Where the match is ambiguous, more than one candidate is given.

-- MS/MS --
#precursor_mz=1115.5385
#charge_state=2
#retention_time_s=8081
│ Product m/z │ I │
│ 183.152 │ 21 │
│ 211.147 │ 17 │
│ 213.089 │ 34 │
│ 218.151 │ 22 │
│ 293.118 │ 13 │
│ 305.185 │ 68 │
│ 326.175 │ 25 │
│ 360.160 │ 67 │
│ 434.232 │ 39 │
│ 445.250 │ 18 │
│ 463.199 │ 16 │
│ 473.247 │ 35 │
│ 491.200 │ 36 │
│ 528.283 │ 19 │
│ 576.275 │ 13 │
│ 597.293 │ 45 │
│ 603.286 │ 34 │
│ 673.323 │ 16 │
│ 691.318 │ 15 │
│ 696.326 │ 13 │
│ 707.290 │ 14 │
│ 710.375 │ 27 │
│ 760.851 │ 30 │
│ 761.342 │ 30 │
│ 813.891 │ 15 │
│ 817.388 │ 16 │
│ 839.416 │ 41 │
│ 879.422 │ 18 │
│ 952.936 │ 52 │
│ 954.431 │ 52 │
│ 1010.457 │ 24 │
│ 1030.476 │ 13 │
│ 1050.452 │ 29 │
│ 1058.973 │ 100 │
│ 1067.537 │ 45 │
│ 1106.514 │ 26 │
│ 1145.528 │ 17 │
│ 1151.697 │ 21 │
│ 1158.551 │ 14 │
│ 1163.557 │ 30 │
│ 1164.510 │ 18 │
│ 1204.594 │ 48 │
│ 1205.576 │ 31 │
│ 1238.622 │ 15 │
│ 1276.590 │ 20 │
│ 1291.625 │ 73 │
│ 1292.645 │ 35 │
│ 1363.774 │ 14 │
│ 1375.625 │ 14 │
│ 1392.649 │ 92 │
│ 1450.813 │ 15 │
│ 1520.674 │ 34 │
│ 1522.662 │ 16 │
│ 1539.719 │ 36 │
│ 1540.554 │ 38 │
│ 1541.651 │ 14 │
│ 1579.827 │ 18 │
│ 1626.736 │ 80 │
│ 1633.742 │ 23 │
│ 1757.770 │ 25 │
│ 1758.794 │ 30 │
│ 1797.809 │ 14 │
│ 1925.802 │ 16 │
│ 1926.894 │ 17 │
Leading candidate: IPDFMSFTSHIDELYESAK, 99%
Intensity explained: 71%; Protein's organism: Homo sapiens; Neutral mass: 2229.062 Da; Cleavage: one end was not made by the enzyme; Order taken from the database: A18-K19
Fragment ions: 1058.973 (y18++) | 1392.649 (y12) | 1626.736 (y14) | 1291.625 (y11) | 305.185 (y3) | 360.160 (int PDF) | 954.431 (y8) | 952.936 (y16++) | 1204.594 (y10) | 1067.537 (y9) | 597.293 (y5) | 839.416 (y7) | 434.232 (y4) | 1539.719 (y13) | 491.200 (int PDFM) | 473.247 (b4) | 1520.674 (b13) | 213.089 (int PD) | 760.851 (b13++) | 1050.452 (y18-NH3++) | 710.375 (y6) | 1106.514 (precursor-H2O++) | 326.175 (b3) | 1010.457 (y17++) | 1633.742 (b14) | 218.151 (y2) | 183.152 (a2) | 1276.590 (b11) | 879.422 (y15++) | 445.250 (a4) | 211.147 (b2) | 1145.528 (b10-H2O) | 817.388 (b14++) | 813.891 (y14++) | 691.318 (b6) | 1375.625 (y12-NH3) | 696.326 (b12++)

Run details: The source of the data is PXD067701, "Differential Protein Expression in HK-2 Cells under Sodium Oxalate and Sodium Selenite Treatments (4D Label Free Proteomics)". The sample derives from Homo sapiens. The sample: strain: HK-2; material: cells; treatment: sodium oxalate. Enzyme: trypsin. Spectra from Q Exactive, fragmentation method HCD.